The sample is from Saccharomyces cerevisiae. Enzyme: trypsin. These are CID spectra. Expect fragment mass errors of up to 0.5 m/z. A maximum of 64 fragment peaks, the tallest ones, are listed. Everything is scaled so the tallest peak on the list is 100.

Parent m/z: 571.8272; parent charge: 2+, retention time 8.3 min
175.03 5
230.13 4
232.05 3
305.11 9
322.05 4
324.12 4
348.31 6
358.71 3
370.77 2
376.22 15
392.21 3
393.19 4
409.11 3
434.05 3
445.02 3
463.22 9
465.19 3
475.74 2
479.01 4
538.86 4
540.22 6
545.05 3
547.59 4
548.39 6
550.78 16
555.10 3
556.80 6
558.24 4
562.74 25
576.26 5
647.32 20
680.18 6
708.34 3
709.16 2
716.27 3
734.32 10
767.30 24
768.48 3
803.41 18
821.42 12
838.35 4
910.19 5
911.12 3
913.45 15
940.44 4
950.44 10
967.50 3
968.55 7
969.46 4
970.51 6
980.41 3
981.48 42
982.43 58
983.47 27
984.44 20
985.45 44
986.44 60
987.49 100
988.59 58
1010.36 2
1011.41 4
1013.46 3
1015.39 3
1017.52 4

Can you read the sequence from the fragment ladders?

With a charge of 2+, the precursor at m/z 571.8272 amounts to 1141.640 Da as a neutral molecule.

From the C-terminus, the y series, with water plus one proton (19.018) as its origin:
y1 175.03: +156.01 = R
y2 322.05: +147.02 = F
y3 409.11: +87.06 = S
y ion 767.30: +358.19 = a gap (residues unknown)
From the final y ion to the whole peptide (MH+): 375.35 = A with the terminal +304.21

b fragments, read from the N-terminus, starting with one proton (1.007):
b1 376.22: +375.21 = A with the terminal +304.21
b2 463.22: +87.00 = S
b3 576.26: +113.04 = L/I
b4 647.32: +71.06 = A
b5 734.32: +87.00 = S
b6 821.42: +87.10 = S
b7 968.55: +147.13 = F
The whole peptide (MH+ - H2O) lies 156.09 above the last b ion, matching R

With a calculated mass of 1141.640 Da, [iTRAQ8plex]-ASIASSFR is the matched peptide. These steps cannot tell L from I.

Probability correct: 0.99
Fragment ions: 175.03 -> y1; 322.05 -> y2; 409.11 -> y3; 767.30 -> y7; 376.22 -> b1; 463.22 -> b2; 576.26 -> b3; 647.32 -> b4; 734.32 -> b5; 821.42 -> b6; 968.55 -> b7; 305.11 -> y2-17; 392.21 -> y3-17; 558.24 -> b3-18; 716.27 -> b5-18; 803.41 -> b6-18; 950.44 -> b7-18; 548.39 -> a3; 940.44 -> a7; 562.74 -> precursor-18^2; 768.48 -> y7+i; 969.46 -> b7+i